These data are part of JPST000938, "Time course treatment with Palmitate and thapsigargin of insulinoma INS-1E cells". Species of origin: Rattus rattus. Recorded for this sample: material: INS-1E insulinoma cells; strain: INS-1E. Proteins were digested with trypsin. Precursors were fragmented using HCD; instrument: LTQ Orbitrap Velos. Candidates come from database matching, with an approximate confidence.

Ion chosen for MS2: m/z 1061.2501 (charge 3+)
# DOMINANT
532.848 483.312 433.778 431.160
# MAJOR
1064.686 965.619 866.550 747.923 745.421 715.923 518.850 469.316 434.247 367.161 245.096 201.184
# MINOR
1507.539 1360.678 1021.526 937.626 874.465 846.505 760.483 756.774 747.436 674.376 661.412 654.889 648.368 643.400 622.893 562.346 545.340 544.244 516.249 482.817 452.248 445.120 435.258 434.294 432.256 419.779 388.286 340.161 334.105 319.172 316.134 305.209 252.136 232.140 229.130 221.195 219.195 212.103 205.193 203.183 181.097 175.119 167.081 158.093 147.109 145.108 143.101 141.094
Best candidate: (+304.21)-EK(+304.21)VVPM(+15.99)ADIITPNQFEAELLSGR (prob. 99%)
Modifications: an iTRAQ 8-plex tag on the N-terminus, an iTRAQ 8-plex tag on K2 and oxidation on M6
Chemical formula: C127[13C]14H233N35[15N]2O43S
Monoisotopic mass: 3180.7314 Da
Precursor error: -0.9 ppm
Cleavages seen: 16 of 22
Stretches of unproven order: P5-M6, A7-D8, I9-T11, P12-Q14
Fragment matches: b(4)^2+ at 532.848, b(3)^2+ at 483.312, b(2)^2+ at 433.778, internal-PM(+15.99)AD at 431.160, b(3) at 965.619, b(4) at 1064.686, y(7) at 745.421, b(1) at 434.247, internal-PM(+15.99) at 245.096, b(8)^2+ at 747.923, b(2) at 866.550, internal-PN at 212.103, internal-PNQ at 340.161, y(5) at 545.340, y(12) at 1360.678, y(8) at 874.465, y(9) at 1021.526, internal-PM(+15.99)A at 316.134, y(3) at 319.172, y(1) at 175.119, a(3) at 937.626, y(4) at 432.256, cleaved tag at 305.209, b(6)^2+ at 654.889, y(2) at 232.140, y(6) at 674.376, y(1)-NH3 at 158.093, internal-PM(+15.99)ADI at 544.244, internal-M(+15.99)AD at 334.105, b(1) 13C at 435.258